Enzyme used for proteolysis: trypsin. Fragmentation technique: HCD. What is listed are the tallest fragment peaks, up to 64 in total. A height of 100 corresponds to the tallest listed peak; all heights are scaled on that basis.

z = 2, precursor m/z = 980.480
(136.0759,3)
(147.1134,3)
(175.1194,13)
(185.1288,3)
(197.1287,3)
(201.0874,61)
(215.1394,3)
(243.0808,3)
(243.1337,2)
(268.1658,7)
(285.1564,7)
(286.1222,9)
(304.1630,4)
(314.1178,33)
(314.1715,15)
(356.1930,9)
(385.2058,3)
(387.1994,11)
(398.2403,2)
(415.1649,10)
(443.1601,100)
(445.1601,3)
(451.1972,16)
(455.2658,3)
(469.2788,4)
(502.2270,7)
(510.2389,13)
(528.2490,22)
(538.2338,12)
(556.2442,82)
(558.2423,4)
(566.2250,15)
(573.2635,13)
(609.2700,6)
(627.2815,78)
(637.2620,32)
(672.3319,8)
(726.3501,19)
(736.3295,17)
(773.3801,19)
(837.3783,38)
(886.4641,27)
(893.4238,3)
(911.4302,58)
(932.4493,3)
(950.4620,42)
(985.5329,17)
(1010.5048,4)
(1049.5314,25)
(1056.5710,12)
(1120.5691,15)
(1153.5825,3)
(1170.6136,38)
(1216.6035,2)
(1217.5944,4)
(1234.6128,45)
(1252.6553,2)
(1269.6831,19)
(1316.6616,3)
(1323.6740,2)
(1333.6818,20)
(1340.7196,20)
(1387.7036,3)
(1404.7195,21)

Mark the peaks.
175.1194: y1; 304.1630: y2; 451.1972: y3; 566.2250: y4; 637.2620: y5; 736.3295: y6; 837.3783: y7; 950.4620: y8; 1049.5314: y9; 1120.5691: y10; 1234.6128: y11; 1333.6818: y12; 1404.7195: y13; 243.0808: b2; 314.1178: b3; 443.1601: b4; 556.2442: b5; 627.2815: b6; 726.3501: b7; 911.4302: b9; 1010.5048: b10; 387.1994: y3-CH4SO; 502.2270: y4-CH4SO; 573.2635: y5-CH4SO; 672.3319: y6-CH4SO; 773.3801: y7-CH4SO; 886.4641: y8-CH4SO; 932.4493: y8-H2O; 985.5329: y9-CH4SO; 1056.5710: y10-CH4SO; 1170.6136: y11-CH4SO; 1216.6035: y11-H2O; 1217.5944: y11-NH3; 1269.6831: y12-CH4SO; 1316.6616: y12-NH3; 1340.7196: y13-CH4SO; 538.2338: b5-H2O; 609.2700: b6-H2O; 893.4238: b9-H2O; 286.1222: a3; 415.1649: a4; 528.2490: a5; 185.1288: internal IA; 197.1287: internal LT-H2O; 201.0874: internal AE; 215.1394: internal LT; 243.1337: internal EI; 285.1564: internal AVN; 314.1715: internal AEI; 356.1930: internal AVNA; 385.2058: internal AEIA; 398.2403: internal IAVN

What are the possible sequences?
[Gln->pyro-Glu]-QMAEIAVNAVLTVADM[Oxidation]ER
Reliability: secure

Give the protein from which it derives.
T-complex protein 1 subunit epsilon (CCT5, P48643), residues 184 to 201.

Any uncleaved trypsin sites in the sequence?
None.